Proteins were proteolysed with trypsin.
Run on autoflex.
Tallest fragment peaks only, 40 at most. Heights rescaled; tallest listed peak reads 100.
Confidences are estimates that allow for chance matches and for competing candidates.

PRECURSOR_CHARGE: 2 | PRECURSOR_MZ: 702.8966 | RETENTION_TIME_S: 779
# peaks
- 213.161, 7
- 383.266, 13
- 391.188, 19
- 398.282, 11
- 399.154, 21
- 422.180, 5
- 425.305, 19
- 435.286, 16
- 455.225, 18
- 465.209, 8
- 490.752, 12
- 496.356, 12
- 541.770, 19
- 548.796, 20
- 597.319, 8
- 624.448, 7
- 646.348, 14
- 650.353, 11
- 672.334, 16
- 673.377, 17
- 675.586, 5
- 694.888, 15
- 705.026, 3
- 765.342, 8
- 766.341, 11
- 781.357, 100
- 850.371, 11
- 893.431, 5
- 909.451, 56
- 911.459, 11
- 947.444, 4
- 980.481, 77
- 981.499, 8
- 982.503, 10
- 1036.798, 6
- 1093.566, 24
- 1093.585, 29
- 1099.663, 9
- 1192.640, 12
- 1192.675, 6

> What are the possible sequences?
IVVLAKPEHENR
Probability correct: 99%
Competing matches: none close

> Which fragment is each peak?
| m/z | ion |
|---|---|
| 781.36 | y6 |
| 980.48 | y8 |
| 909.45 | y7 |
| 1093.57 | y9 |
| 425.31 | b4 |
| 391.19 | y6++ |
| 455.23 | y7++ |
| 646.35 | y11++ |
| 383.27 | int. VVLA |
| 496.36 | b5 |
| 1192.64 | y10 |
| 490.75 | y8++ |
| 624.45 | b6 |
| 213.16 | b2 |

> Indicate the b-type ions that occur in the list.
b2, b4, b5 and b6.

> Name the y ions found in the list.
y6, y7, y8, y9, y10 and y11.

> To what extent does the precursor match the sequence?
The m/z should be 702.9015 in theory, so the error is -7.0 ppm.